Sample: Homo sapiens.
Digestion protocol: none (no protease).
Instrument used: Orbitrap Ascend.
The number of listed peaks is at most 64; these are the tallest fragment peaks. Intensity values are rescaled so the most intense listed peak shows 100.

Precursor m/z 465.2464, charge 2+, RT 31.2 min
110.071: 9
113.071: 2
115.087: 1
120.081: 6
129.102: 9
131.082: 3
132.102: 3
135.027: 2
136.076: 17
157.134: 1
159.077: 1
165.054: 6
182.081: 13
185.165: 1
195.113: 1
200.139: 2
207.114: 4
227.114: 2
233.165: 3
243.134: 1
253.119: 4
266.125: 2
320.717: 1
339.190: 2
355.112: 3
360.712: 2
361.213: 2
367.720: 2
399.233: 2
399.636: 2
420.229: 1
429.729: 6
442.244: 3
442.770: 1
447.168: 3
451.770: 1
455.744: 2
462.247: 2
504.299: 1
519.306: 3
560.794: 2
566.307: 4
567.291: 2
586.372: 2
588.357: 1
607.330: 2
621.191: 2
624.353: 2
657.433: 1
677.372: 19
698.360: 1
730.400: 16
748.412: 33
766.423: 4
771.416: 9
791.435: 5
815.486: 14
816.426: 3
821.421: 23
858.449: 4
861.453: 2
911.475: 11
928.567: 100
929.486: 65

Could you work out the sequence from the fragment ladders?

From precursor m/z 465.2464 and charge 2+, the neutral mass comes to 928.478 Da.

Stepping through the y ions from the C-terminus, beginning from water plus a proton (19.018):
y1 182.081: +163.063 = Y
y2 253.119: +71.038 = A
y? 624.353: +371.234 = an unassigned stretch
y? 771.416: +147.063 = F
y? 858.449: +87.033 = S
Taking the last y ion from MH+ leaves 71.04 = A

b series, reading in from the N-terminus, initial value a proton (1.007):
b2 159.077: +158.070 = possibly A + S, or G + T
b4 462.247: +303.170 = possibly F + R
b6 677.372: +215.125 = possibly K + S
b7 748.412: +71.040 = A
Last b -> MH+ - H2O (whole peptide): 163.06 = Y

Joining the ladders at b 462.247 and y 624.353: 156.11 = R

From these steps alone: ASFR(215.125 Da)AY.

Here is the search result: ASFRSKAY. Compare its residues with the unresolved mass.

The gap of 215.125 is SK, calculated 215.127.
Calculated mass 928.477 Da; observed 928.478 Da.

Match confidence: 0.99
Fragment annotation: {"120.08": "imm. F", "131.08": "a2", "136.08": "imm. Y", "159.08": "b2", "182.08": "y1", "253.12": "y2", "339.19": "b6++", "429.73": "y7++", "462.25": "b4", "519.31": "FRSK internal", "624.35": "y5", "677.37": "b6", "730.40": "b7-H2O", "748.41": "b7", "771.42": "y6", "858.45": "y7", "929.49": "precursor"}